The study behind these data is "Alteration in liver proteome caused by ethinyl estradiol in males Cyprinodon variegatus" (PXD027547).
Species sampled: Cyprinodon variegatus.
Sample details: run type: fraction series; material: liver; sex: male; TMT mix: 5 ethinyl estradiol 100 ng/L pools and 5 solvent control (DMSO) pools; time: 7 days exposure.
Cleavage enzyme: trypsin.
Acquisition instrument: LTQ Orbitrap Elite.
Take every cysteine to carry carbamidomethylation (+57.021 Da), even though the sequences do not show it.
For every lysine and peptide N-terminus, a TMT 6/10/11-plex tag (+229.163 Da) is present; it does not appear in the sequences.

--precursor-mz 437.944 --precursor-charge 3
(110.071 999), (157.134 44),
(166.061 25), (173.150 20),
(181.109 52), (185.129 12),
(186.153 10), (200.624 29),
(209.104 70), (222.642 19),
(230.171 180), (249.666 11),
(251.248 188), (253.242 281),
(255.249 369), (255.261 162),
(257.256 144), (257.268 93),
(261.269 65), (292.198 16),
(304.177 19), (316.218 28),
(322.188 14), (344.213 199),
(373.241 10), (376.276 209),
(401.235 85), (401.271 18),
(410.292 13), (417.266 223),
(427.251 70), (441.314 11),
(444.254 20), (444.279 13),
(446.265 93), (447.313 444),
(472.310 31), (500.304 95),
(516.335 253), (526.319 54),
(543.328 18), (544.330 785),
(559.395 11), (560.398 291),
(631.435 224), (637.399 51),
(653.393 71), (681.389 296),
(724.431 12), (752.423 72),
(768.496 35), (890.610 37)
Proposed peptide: NTVHALAK
Estimated confidence: high
Formula: C53[13C]8H104N14[15N]2O15; Theoretical neutral mass: 1310.8076 Da; Share of listed intensity explained: 70%; Cleavages seen: 6 of 7; Neutral mass: 1310.810 Da; Residues the ladder does not order: T2-V3
Explained peaks:
(110.071 999) = Imm-H, (157.134 44) = internal-AL-CO,
(166.061 25) = n/a, (173.150 20) = n/a,
(181.109 52) = internal-HA-CO, (185.129 12) = internal-AL,
(186.153 10) = n/a, (200.624 29) = n/a,
(209.104 70) = internal-HA, (222.642 19) = n/a,
(230.171 180) = whole tag, (249.666 11) = n/a,
(251.248 188) = n/a, (253.242 281) = n/a,
(255.249 369) = n/a, (255.261 162) = n/a,
(257.256 144) = n/a, (257.268 93) = n/a,
(261.269 65) = n/a, (292.198 16) = n/a,
(304.177 19) = n/a, (316.218 28) = y4++,
(322.188 14) = internal-HAL, (344.213 199) = b1+,
(373.241 10) = n/a, (376.276 209) = y1+,
(401.235 85) = n/a, (401.271 18) = n/a,
(410.292 13) = n/a, (417.266 223) = a2+,
(427.251 70) = b2-H2O+, (441.314 11) = n/a,
(444.254 20) = n/a, (444.279 13) = n/a,
(446.265 93) = n/a, (447.313 444) = y2+,
(472.310 31) = n/a, (500.304 95) = n/a,
(516.335 253) = a3+, (526.319 54) = b3-H2O+,
(543.328 18) = n/a, (544.330 785) = b3+,
(559.395 11) = n/a, (560.398 291) = y3+,
(631.435 224) = y4+, (637.399 51) = n/a,
(653.393 71) = a4+, (681.389 296) = b4+,
(724.431 12) = a5+, (752.423 72) = b5+,
(768.496 35) = y5+, (890.610 37) = n/a